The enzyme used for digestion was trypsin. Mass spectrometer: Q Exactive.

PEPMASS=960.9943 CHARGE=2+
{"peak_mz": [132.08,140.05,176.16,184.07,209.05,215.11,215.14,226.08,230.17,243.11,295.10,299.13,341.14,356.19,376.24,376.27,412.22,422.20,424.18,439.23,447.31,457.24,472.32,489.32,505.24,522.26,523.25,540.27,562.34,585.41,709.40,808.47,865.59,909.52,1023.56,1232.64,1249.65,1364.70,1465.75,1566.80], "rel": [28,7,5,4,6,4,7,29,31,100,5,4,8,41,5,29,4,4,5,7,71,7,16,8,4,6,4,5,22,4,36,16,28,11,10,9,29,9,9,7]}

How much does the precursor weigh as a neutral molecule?
1919.974 Da, obtained as 2 × (m/z − 1.00728).

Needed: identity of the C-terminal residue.
Lysine, written K.

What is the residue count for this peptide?
15 residues.

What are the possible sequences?
NQLTTNPENTVFDAK[+229.1629] [0.99]

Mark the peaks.
376.27: y1, 447.31: y2, 562.34: y3, 709.40: y4, 808.47: y5, 909.52: y6, 1023.56: y7, 1249.65: y9, 243.11: b2, 356.19: b3, 457.24: b4, 226.08: b2-17, 439.23: b4-18, 540.27: b5-18, 215.11: a2, 215.14: internal LT, 341.14: internal NPE, 230.17: whole tag

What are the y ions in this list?
y1, y2, y3, y4, y5, y6, y7 and y9.

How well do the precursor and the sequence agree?
That is an error of -2.7 ppm, since the calculated m/z is 960.9969.